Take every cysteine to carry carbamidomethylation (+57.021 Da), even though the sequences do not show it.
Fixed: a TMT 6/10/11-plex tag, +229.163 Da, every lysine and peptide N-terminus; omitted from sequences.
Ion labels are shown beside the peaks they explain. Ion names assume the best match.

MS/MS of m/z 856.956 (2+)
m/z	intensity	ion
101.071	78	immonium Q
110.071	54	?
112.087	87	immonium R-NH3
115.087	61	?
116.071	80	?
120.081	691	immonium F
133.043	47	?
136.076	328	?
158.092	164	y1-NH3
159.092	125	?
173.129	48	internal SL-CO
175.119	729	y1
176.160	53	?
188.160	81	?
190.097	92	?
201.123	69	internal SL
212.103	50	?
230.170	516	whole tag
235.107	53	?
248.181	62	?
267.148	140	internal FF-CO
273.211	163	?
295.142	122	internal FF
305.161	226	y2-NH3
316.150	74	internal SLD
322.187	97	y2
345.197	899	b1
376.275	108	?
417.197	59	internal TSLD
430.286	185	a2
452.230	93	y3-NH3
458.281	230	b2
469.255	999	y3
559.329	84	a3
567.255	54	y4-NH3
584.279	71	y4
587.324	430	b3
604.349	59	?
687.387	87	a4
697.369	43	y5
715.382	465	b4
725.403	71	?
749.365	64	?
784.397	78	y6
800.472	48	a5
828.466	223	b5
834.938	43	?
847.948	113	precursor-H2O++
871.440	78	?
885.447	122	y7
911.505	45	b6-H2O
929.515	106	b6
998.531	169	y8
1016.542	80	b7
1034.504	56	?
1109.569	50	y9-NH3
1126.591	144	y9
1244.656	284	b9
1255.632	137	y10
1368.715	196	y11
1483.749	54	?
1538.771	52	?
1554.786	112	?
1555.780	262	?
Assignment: DIEQLTSLDFFR
How sure: near certain, 99%
Molecular formula: C75[13C]4H122N17[15N]O24
Share of listed intensity explained: 79%
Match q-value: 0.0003
Taxon: Canis lupus
Measured neutral mass: 1711.897 Da

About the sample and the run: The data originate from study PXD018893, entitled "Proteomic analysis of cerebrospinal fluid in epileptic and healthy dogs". Species: Canis lupus familiaris. Conditions of this sample: material: cerebrospinal fluid. Protease for the digest: trypsin. Instrument for these spectra: Q Exactive Plus.